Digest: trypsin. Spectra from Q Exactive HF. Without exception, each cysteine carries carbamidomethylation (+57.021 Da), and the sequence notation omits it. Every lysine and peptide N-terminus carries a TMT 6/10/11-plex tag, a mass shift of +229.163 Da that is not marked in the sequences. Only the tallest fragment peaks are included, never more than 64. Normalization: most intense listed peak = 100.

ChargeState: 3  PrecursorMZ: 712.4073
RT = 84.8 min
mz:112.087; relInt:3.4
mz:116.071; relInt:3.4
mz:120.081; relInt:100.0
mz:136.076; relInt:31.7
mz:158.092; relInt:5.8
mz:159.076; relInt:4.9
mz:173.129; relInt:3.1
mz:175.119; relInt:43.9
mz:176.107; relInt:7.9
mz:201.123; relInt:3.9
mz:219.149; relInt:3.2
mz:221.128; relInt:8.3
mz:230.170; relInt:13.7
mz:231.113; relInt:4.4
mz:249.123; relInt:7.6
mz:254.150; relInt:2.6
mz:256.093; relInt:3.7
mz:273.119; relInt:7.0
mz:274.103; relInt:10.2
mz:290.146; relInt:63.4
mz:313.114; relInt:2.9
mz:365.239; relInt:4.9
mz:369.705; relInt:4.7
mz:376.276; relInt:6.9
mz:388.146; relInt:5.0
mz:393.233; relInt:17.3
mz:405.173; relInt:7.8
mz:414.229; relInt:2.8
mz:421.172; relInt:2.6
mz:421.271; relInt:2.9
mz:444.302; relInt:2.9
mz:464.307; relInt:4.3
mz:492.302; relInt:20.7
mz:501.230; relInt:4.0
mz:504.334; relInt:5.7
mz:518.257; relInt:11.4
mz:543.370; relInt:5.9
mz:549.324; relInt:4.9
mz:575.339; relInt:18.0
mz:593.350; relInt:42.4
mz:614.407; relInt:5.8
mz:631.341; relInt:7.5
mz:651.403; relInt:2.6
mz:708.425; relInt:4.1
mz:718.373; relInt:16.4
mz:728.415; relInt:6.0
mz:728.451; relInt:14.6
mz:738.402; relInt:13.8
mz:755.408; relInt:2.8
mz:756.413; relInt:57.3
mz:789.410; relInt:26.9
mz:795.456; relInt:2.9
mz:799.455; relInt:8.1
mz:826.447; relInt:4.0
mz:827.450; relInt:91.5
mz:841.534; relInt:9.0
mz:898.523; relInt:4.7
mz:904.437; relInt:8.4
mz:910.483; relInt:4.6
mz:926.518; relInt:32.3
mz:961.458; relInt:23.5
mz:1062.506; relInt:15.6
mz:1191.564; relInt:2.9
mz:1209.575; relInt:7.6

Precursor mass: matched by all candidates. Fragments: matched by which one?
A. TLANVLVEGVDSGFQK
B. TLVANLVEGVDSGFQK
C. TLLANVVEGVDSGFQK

Option B: TLVANLVEGVDSGFQK.

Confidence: high, 99%
Assigned peaks: 120.081 is imm. F | 728.451 is b5 | 230.170 is whole tag | 841.534 is b6 | 376.276 is y1 | 543.370 is b3 | 614.407 is b4 | 504.334 is y2 | 910.483 is y6 | 708.425 is y4 | 444.302 is b2 | 795.456 is y5 | 651.403 is y3
Another precursor seems to contribute: YVTYAVFTGDASILDDR (3+), giving 175.119 is y1 | 290.146 is y2 | 405.173 is y3 | 492.302 is b2 | 518.257 is y4 | 593.350 is b3 | 631.341 is y5 | 718.373 is y6 | 756.413 is b4 | 789.410 is y7 | 827.450 is b5 | 904.437 is y8 | 926.518 is b6 | 961.458 is y9 | 1062.506 is y10 | 1209.575 is y11